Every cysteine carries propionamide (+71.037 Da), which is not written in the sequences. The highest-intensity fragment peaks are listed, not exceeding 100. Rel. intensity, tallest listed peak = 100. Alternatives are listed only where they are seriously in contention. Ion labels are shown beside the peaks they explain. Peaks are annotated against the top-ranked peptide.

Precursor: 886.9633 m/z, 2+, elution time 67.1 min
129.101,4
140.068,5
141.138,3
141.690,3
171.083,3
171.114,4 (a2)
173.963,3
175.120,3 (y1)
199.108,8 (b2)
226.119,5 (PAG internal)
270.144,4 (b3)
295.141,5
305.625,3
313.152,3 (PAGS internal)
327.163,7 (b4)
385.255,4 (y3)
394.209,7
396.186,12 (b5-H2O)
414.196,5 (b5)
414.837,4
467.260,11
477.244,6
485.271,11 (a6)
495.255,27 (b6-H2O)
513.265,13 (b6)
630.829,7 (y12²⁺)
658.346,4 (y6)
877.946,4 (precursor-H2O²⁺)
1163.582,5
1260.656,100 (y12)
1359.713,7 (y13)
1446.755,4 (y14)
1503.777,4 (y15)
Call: TPAGSVPGTSFLGSEPIR
Confidence: 90%
Precursor mass error: +0.9 ppm | Explained intensity: 79% | From protein: Phytanoyl-CoA dioxygenase domain-containing protein 1 (PHYHD1, Q0IIB1) | Taxon: Bos taurus | Neutral mass: 1771.912 Da

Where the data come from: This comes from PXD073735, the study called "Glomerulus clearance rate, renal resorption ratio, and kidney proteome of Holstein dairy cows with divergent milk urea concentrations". Organism of origin: Bos taurus. Proteolysis was carried out with trypsin. Measured on Q Exactive HF.